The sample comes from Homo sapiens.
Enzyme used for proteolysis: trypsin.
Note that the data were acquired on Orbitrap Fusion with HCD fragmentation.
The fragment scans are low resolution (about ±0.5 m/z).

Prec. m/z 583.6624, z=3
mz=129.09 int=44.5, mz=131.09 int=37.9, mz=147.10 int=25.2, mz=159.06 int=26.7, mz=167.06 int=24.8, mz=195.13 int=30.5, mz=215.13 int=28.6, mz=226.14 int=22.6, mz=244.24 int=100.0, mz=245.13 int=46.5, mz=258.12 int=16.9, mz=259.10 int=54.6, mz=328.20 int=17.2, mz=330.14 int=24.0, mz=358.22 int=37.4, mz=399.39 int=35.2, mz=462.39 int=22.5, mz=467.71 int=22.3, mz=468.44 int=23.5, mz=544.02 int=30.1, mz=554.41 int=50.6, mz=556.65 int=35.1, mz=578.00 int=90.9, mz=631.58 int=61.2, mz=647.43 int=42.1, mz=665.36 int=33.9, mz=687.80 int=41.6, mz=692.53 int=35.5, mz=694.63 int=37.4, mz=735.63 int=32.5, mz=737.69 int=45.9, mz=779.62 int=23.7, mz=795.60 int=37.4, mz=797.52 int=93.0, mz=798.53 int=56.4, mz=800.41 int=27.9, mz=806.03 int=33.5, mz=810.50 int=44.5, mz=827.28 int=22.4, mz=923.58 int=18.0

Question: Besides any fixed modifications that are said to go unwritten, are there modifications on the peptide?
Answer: Yes: oxidation on M2.

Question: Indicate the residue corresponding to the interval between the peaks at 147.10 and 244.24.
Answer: The match is proline (P): gap 97.14, residue mass 97.05.

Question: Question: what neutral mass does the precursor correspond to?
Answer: Computed: 1747.965 Da. Method: (m/z − 1.00728) × 3.

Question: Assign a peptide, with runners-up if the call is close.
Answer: QM(+15.99)VIDVLHPGKATVPK
ID confidence: high, 99%

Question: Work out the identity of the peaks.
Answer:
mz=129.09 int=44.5 [y1-H2O], mz=131.09 int=37.9 [n/a], mz=147.10 int=25.2 [y1], mz=159.06 int=26.7 [n/a], mz=167.06 int=24.8 [n/a], mz=195.13 int=30.5 [n/a], mz=215.13 int=28.6 [n/a], mz=226.14 int=22.6 [y2-H2O], mz=244.24 int=100.0 [y2], mz=245.13 int=46.5 [n/a], mz=258.12 int=16.9 [b2-H2O or y5²⁺], mz=259.10 int=54.6 [n/a], mz=328.20 int=17.2 [n/a], mz=330.14 int=24.0 [n/a], mz=358.22 int=37.4 [n/a], mz=399.39 int=35.2 [y8²⁺], mz=462.39 int=22.5 [n/a], mz=467.71 int=22.3 [y9²⁺ or b8-H2O²⁺], mz=468.44 int=23.5 [n/a], mz=544.02 int=30.1 [n/a], mz=554.41 int=50.6 [n/a], mz=556.65 int=35.1 [n/a], mz=578.00 int=90.9 [precursor-H2O³⁺], mz=631.58 int=61.2 [y12²⁺], mz=647.43 int=42.1 [n/a], mz=665.36 int=33.9 [n/a], mz=687.80 int=41.6 [y13²⁺], mz=692.53 int=35.5 [n/a], mz=694.63 int=37.4 [n/a], mz=735.63 int=32.5 [n/a], mz=737.69 int=45.9 [y14²⁺], mz=779.62 int=23.7 [n/a], mz=795.60 int=37.4 [n/a], mz=797.52 int=93.0 [y8], mz=798.53 int=56.4 [y8+i], mz=800.41 int=27.9 [n/a], mz=806.03 int=33.5 [n/a], mz=810.50 int=44.5 [n/a], mz=827.28 int=22.4 [n/a], mz=923.58 int=18.0 [n/a]

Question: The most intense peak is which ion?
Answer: m/z 244.24 is labelled y2, which refers to the last 2 residues (PK), charge 1+.

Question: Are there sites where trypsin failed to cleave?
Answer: 1 found, after K11.